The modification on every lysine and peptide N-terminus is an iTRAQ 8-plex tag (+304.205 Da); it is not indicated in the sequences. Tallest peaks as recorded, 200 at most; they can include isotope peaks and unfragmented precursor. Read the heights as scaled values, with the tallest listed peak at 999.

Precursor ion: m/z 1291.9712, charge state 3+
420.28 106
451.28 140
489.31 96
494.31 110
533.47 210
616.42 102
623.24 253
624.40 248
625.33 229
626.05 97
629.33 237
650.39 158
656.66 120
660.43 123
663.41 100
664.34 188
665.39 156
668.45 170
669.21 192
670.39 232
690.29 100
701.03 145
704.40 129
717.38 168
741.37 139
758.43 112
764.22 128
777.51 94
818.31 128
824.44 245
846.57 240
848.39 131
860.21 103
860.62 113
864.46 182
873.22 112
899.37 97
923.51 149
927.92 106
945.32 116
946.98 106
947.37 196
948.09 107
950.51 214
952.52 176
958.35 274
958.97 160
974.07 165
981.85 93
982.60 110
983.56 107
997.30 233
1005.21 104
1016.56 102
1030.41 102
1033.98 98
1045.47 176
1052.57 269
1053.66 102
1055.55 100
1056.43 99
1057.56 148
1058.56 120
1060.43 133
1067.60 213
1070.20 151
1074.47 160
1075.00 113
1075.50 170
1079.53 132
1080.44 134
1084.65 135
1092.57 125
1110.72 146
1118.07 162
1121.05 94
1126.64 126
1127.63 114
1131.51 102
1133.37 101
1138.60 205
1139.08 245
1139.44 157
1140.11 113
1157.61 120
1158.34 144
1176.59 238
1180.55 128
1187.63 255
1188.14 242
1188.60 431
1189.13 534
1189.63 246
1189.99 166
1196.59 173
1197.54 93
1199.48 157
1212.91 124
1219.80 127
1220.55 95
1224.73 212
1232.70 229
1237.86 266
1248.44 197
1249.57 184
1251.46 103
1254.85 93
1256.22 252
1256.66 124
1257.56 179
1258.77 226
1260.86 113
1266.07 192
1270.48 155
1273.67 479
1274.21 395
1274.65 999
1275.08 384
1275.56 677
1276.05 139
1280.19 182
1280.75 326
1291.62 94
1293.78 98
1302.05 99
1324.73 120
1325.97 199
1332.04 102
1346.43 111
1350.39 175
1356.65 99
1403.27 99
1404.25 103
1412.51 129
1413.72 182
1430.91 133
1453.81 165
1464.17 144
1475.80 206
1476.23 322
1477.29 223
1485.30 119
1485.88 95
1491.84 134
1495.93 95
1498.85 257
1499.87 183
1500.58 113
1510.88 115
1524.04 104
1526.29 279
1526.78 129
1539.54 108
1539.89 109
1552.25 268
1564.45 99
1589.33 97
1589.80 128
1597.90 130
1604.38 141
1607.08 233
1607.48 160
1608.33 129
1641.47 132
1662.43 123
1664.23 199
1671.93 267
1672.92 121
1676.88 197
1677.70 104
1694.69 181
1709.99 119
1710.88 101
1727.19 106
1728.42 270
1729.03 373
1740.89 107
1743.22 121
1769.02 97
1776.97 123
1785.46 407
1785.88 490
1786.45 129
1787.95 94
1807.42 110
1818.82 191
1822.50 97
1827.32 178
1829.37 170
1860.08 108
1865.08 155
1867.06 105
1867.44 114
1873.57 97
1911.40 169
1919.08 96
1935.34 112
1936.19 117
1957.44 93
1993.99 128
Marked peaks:
- 451.28: y1 +K
- 824.44: y5
- 1052.57: y7 +EV
- 1237.86: y9 +GQ
- 1324.73: y10 +S
- 1498.85: y12 +SS
- 1597.90: y13 +V
- 1118.07: y18(2+)
- 1404.25: y23(2+)
- 1485.88: y24(2+) +Y
- 1607.08: y26(2+) +NQ
- 420.28: b1 +D
- 533.47: b2 +I
- 1067.60: b6
- 1196.59: b7 +E
- 1769.02: b12
- 1139.08: b16(2+)
- 1188.60: b17(2+) +V
- 1476.23: b23(2+)
- 1589.80: b25(2+) +VQ
- 1676.88: b27(2+) +SS
- 997.30: y16(2+) or b14-18(2+)
- 1197.54: b7 iso1
- 1499.87: y12 iso1
Call: DIENQYETQITQ[Deamidated]IEHEVSSSGQEVQSSAK
Probability correct: 0.50
Next best: DIENQYETQ[Deamidated]ITQIEHEVSSSGQEVQSSAK, probability 0.25; DIENQYETQITQIEHEVSSSGQ[Deamidated]EVQSSAK, probability 0.10
The doubt is over which residue is modified.
From protein: Keratin, type I cytoskeletal 9 (KRT9, P35527)
Observed mass: 3872.892 Da

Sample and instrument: Species sampled: Homo sapiens. The sample was digested using trypsin. Instrument and fragmentation method: Orbitrap Fusion ETD, CID. Expect fragment mass errors of up to 0.5 m/z.